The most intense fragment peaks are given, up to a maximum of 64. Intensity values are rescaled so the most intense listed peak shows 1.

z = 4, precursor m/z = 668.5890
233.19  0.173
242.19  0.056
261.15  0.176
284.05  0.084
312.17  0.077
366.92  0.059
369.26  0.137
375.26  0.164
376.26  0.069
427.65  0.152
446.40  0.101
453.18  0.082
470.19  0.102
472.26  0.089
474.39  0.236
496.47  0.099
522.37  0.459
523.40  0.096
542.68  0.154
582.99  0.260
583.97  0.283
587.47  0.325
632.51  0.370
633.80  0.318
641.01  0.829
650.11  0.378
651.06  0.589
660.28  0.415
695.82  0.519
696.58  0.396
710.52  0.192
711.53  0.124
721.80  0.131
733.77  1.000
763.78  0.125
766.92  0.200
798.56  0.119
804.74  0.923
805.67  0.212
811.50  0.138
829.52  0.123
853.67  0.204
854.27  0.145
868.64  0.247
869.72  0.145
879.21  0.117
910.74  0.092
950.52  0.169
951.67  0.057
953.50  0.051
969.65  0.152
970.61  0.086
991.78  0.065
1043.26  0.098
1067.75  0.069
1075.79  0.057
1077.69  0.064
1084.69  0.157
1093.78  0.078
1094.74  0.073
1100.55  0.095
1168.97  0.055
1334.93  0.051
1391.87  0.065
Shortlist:
1. IFNVLGEPVDDLGPVDTGTTSPIHR with a sodium ion in place of a proton (+21.982 Da); the site is not settled (prob. 90%)
Precursor neutral mass: 2670.327 Da
Ions assigned: 233.19 = a2, 261.15 = b2, 312.17 = y2, 375.26 = b3, 427.65 = y12^3, 446.40 = a4, 474.39 = b4, 522.37 = y4, 523.40 = y4 M+1, 587.47 = b5, 633.80 = y18^3, 641.01 = y12^2, 695.82 = y20^3, 710.52 = y6, 733.77 = y21^3, 804.74 = y23^3, 811.50 = y7, 853.67 = y24^3 or b8-NH3, 868.64 = y8, 869.72 = y8 M+1, 969.65 = y9 or b9, 1043.26 = y20^2, 1075.79 = b21^2, 1084.69 = y10 or b10, 1334.93 = b12, 1391.87 = b13

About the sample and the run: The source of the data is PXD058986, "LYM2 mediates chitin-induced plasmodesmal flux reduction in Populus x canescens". organism=Populus tremula x Populus alba. Leaf extract chitin magnetic-bead pull-down, SDS-PAGE, excised gel region in-gel trypsin digest, C18 stage tip; nanoLC on Acclaim PepMap RSLC, Orbitrap Velos Pro, data-dependent top15 CID in ion trap (MaxQuant peak lists). Experimental condition: strain: INRA 717-1B4; material: leaf; extract: chitin bead affinity pull-down, SDS-PAGE gel slice in-gel tryptic digest. Protein cleavage by trypsin. The data come from LTQ Orbitrap Velos. Fragment m/z values are accurate only to about 0.5.